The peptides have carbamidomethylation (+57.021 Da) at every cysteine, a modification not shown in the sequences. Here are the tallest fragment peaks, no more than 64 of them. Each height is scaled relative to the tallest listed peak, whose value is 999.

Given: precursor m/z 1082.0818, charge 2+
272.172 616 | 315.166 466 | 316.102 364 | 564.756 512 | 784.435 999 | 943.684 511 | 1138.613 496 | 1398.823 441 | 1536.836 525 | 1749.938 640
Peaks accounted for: 272.172 = y2, 315.166 = b3, 784.435 = y8, 1138.613 = y9, 1536.836 = y13, 1749.938 = y16
Sequences that fit:
1. NSLVGGVVDAIK(bio)GGIADVPR - 40%
Measured neutral mass: 2162.149 Da

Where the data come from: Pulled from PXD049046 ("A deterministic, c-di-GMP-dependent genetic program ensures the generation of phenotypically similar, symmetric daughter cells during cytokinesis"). Sample source (organism): Myxococcus xanthus. Recorded for this sample: material: cells; treatment: biotin 100 µM and cephalexin 35 µg/ml; time: 4 h; medium: 1% CTT liquid medium; extract: streptavidin enrichment of biotinylated proteins, on-bead tryptic digest. The enzyme used for digestion was trypsin. Run on Orbitrap Exploris 480, fragmented with HCD.